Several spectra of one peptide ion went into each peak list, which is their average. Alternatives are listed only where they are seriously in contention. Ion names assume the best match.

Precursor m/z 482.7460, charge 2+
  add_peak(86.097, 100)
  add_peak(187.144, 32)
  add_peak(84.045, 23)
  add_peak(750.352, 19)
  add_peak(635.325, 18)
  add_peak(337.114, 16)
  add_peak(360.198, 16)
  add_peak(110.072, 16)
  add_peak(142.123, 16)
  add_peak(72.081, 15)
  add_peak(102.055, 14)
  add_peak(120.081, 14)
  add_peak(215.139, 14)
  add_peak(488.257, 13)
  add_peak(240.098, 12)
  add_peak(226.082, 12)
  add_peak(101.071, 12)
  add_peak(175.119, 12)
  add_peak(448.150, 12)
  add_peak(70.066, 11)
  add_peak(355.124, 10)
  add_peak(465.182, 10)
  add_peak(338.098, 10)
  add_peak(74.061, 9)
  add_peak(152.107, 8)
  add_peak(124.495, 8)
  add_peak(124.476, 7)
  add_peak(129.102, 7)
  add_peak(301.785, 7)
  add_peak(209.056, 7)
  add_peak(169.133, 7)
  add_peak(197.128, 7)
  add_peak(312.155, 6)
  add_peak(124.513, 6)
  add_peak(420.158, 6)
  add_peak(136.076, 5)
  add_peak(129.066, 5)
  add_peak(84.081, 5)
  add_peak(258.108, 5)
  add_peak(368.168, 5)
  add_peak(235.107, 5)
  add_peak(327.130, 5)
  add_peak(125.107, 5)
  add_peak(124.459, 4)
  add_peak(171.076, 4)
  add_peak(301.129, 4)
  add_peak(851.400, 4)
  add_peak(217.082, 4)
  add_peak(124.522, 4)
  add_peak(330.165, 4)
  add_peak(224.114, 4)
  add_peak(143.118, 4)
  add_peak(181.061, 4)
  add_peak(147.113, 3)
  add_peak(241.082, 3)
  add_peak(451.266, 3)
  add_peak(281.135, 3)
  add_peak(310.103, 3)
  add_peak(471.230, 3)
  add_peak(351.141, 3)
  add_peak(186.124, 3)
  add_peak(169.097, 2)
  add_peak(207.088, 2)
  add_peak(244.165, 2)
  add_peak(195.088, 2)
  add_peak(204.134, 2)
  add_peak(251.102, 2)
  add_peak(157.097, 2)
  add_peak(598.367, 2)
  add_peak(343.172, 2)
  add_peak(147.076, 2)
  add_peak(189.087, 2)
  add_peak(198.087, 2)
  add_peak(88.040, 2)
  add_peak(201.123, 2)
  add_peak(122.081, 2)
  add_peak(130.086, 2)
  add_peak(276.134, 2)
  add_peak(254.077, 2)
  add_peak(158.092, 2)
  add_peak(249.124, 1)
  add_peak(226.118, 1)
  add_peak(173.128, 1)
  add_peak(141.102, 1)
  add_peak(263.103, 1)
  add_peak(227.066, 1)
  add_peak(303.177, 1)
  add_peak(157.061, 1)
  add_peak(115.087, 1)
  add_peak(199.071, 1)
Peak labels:
74.06 → immonium T
84.05 → immonium Q-17
86.10 → immonium L/I
88.04 → immonium D
101.07 → immonium Q
120.08 → immonium F
158.09 → y1-17
175.12 → y1
187.14 → a2
197.13 → b2-18
215.14 → b2
303.18 → y2
312.16 → b3-18
330.17 → b3
343.17 → y3-17
360.20 → y3
471.23 → y4-17
488.26 → y4
635.33 → y5
750.35 → y6
851.40 → y7
Likeliest peptide: LTDFQGQR
Conf.: 99%
Formula: C41H65N13O14
Matched intensity: 47%

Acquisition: In terms of species, the sample is from Escherichia coli. Fragmentation method: HCD.